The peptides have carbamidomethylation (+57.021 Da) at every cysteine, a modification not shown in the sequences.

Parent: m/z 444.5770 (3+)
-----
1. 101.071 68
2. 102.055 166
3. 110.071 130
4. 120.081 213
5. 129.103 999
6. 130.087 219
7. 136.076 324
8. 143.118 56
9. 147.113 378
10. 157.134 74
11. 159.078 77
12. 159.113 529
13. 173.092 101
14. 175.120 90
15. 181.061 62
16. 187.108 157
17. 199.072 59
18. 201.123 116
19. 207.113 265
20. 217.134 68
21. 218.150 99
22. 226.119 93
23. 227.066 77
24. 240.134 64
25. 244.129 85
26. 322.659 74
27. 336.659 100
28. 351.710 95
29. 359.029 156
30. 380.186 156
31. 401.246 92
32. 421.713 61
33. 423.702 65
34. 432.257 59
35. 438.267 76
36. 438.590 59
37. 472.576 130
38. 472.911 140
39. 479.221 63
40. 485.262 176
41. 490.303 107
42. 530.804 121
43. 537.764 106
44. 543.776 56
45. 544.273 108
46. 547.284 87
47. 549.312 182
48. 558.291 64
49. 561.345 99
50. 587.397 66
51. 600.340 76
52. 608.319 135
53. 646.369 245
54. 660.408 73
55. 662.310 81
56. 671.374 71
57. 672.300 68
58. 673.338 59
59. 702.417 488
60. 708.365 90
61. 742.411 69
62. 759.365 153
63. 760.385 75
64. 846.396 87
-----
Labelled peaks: y(1) = 147.113 | y(4) = 490.303 | y(5) = 561.345 | y(6) = 660.408 | y(9)²⁺ = 485.262 | y(10)²⁺ = 549.312 | b(6)²⁺ = 336.659 | b(8)²⁺ = 421.713 | b(10)²⁺ = 543.776 | y(1)-H2O = 129.103 | y(1)-NH3 = 130.087 | a(2) = 207.113 | imm H = 110.071 | imm F = 120.081 | imm Y = 136.076
Sequence: AYKDGHVAPFVK
Probability: 99%
Theoretical neutral mass: 1330.7034 Da; Precursor mass error: +4.3 ppm; Backbone bonds with an ion: 7 of 11; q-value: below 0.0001; Measured neutral mass: 1330.709 Da; Residues whose order the peaks leave open: A1-Y2, D4-H6, P9-F10

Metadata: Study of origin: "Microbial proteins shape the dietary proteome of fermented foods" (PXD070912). Recorded for this sample: material: tempeh; extract: SDS lysate, S-Trap tryptic peptides. The proteins had been digested by trypsin. Instrument and fragmentation method: Orbitrap Exploris 480, HCD.